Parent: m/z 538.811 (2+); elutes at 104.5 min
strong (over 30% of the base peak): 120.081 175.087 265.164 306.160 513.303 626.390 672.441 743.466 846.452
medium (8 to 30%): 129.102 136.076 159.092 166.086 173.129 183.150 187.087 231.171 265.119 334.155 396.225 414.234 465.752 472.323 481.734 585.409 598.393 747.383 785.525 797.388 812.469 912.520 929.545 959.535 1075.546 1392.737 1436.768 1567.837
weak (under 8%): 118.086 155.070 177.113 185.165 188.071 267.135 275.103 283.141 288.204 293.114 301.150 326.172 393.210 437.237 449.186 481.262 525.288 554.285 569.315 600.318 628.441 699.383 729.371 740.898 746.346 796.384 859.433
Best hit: FWDGKIVLV
P(correct): 99%
Modifications: none; Formula: C54H81N11O12; Monoisotopic mass: 1075.6066 Da; Measured neutral mass: 1075.607 Da
Ions assigned: 118.086: y1; 120.081: imm(F); 159.092: imm(W); 231.171: y2; 301.150: internal DGK; 306.160: a2; 334.155: b2; 414.234: internal DGKI; 449.186: b3; 628.441: y6; 729.371: b6-H2O; 743.466: y7; 747.383: b6; 846.452: b7; 912.520: y8-NH3; 929.545: y8; 959.535: b8
Probably co-isolated: EYISIALRI [z=2] - 288.204: y2; 293.114: b2; 472.323: y4; 585.409: y5; 672.441: y6; 785.525: y7

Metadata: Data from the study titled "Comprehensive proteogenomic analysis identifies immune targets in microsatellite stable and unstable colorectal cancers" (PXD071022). Derived from Homo sapiens. Conditions of this sample: material: primary tumor tissue (sigmoid colon); clinical group: colon adenocarcinoma; extract: HLA class I peptides (W6/32 immunoprecipitation). There was no protease digestion in this experiment. The instrument used was Orbitrap Ascend.